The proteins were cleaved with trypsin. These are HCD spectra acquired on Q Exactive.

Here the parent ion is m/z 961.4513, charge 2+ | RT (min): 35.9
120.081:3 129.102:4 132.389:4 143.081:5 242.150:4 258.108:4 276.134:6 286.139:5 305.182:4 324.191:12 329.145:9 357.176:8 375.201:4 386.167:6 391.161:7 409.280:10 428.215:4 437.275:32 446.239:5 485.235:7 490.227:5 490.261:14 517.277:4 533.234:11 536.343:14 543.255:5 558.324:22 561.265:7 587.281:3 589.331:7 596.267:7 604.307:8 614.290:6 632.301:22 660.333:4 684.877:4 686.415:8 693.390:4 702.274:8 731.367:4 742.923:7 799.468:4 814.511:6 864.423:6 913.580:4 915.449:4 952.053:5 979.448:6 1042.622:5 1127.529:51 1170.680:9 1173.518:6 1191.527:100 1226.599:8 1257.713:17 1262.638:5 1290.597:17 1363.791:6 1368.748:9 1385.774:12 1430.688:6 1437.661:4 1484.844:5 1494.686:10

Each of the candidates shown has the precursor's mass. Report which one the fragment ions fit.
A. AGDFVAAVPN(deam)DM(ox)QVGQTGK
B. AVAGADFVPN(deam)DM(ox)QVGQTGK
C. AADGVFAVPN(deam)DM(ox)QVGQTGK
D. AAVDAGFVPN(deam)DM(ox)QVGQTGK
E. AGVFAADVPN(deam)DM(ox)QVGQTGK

AAVDAGFVPN(deam)DM(ox)QVGQTGK, candidate D.

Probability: 98%
Marked peaks: y3 (305.182), y5 (490.261), y6 (589.331), y8 (864.423), y9 (979.448), y9^2 (490.227), y11 (1191.527), y11^2 (596.267), y12 (1290.597), y13 (1437.661), y14 (1494.686), b2 (143.081), b3 (242.150), b4 (357.176), b5 (428.215), b6 (485.235), b7 (632.301), b8 (731.367), y1-H2O (129.102), y9-CH4SO (915.449), y11-CH4SO (1127.529), y11-H2O (1173.518), y12-CH4SO (1226.599), y14-CH4SO (1430.688), b7-H2O (614.290), a7 (604.307), AGF internal (276.134), AVD internal (286.139), AGFV internal (375.201), DAGF internal (391.161), PN(deam)DM(ox)QV internal (702.274), imm(F) (120.081)